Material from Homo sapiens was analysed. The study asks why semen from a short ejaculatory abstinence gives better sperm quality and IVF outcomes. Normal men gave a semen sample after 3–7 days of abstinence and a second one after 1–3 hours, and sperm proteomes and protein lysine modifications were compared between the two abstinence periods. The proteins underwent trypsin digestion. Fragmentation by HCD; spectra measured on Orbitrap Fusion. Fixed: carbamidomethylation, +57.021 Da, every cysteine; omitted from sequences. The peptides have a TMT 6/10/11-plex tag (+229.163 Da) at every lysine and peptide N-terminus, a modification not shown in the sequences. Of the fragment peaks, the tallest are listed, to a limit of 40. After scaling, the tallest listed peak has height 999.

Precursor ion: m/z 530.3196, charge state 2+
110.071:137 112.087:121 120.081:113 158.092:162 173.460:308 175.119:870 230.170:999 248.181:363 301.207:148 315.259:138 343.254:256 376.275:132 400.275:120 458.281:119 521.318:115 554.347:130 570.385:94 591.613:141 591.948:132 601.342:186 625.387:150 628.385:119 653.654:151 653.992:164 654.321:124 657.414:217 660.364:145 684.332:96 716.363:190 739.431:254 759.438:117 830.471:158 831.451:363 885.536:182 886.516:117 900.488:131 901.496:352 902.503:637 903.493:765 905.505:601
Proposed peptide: AVLGSVER, probability 99%
Formula: C43[13C]4H83N12[15N]O14
Theoretical neutral mass: 1058.6287 Da
Precursor mass error: -3.8 ppm
Intensity explained: 34%
Bond coverage: 5 of 7
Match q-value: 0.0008
Protein: Threonine--tRNA ligase, mitochondrial (TARS2, Q9BW92)
Protein positions: 587-594
Organism: Homo sapiens
Neutral mass: 1058.625 Da
Annotation: {"175.119": "y(1)", "660.364": "y(6)", "759.438": "y(7)", "301.207": "b(1)", "400.275": "b(2)", "570.385": "b(4)", "657.414": "b(5)", "885.536": "b(7)", "158.092": "y(1)-NH3", "521.318": "parent-H2O++", "112.087": "Imm-R-NH3", "230.170": "whole tag"}